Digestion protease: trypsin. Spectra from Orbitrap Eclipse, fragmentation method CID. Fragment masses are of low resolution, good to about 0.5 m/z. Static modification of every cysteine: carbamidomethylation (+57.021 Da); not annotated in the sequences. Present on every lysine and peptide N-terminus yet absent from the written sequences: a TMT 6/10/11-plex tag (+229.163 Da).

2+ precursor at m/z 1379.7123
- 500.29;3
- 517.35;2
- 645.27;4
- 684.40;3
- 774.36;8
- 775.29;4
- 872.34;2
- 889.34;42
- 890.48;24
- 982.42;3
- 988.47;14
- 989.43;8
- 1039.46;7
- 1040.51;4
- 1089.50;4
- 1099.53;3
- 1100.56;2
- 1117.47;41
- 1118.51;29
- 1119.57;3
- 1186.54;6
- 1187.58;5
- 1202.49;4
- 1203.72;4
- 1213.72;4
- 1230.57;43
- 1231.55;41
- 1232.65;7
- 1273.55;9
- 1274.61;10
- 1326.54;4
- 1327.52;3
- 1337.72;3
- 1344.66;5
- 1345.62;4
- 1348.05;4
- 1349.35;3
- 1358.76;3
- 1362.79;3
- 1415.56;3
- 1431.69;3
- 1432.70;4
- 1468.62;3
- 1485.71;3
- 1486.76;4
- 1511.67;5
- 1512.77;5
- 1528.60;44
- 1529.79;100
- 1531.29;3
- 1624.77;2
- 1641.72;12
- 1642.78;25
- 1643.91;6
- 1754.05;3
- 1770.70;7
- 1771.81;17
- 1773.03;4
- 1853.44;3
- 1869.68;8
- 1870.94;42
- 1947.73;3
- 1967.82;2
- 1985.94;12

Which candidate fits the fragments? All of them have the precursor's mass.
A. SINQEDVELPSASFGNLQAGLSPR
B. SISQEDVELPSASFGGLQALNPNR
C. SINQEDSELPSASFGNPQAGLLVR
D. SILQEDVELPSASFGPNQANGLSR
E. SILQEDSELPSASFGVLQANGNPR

Candidate B, SISQEDVELPSASFGGLQALNPNR. b and y ion matches: 2 for A, 21 for B, 1 for C, 1 for D and 0 for E.

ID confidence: 99%
Fragment annotation:
1528.60,y15
1230.57,b9
889.34,b6
1117.47,b8
1231.55,b9 iso1
1118.51,b8 iso1
890.48,b6 iso1
988.47,b7
1641.72,y16
1273.55,y12
774.36,b5
989.43,b7 iso1
1770.70,y17
1039.46,y10
1186.54,y11
1344.66,y13
1512.77,y15-NH3 iso1
1187.58,y11 iso1
1511.67,y15-NH3
1040.51,y10 iso1
645.27,b4
1345.62,y13 iso1
775.29,b5 iso1
1202.49,a9
1326.54,y13-H2O
1089.50,a8
684.40,y6
1485.71,b12
982.42,y9
1431.69,y14
1099.53,b8-H2O
1468.62,b12-NH3
872.34,b6-NH3
517.35,b3
1967.82,y19-NH3
1624.77,y16-NH3